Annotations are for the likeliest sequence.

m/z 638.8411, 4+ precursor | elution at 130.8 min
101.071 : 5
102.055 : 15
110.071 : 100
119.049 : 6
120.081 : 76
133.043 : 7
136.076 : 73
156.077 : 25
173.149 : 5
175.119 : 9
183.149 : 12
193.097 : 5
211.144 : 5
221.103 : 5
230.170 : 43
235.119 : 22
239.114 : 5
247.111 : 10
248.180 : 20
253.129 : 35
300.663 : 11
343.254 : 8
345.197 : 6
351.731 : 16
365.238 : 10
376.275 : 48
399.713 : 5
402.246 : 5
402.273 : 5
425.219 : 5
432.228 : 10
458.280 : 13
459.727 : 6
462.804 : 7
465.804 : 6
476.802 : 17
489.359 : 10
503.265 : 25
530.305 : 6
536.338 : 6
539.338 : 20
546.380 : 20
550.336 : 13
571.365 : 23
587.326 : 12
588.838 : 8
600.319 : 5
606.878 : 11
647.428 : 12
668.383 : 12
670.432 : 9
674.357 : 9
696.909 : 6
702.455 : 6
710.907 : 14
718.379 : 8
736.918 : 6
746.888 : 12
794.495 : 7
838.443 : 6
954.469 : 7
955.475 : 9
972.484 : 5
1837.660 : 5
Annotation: 110.071 = immonium H, 120.081 = immonium F, 136.076 = immonium Y, 376.275 = y1, 230.170 = cleaved tag, 539.338 = y2, 476.802 = b4^2+, 351.731 = b2^2+, 102.055 = immonium E, 550.336 = b5^2+, 668.383 = y3, 606.878 = b6^2+, 133.043 = immonium C(cam), 736.918 = b8^2+, 702.455 = b2
Call: (tmt)-K(tmt)DLHFLMEC(cam)NHEYK(tmt) picked at isotope +1
ID confidence: firm, 98%
Also possible: -
Matched intensity: 49%

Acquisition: This one is from Mus musculus. Digested with trypsin. Spectra were acquired by HCD fragmentation; the instrument was Q Exactive.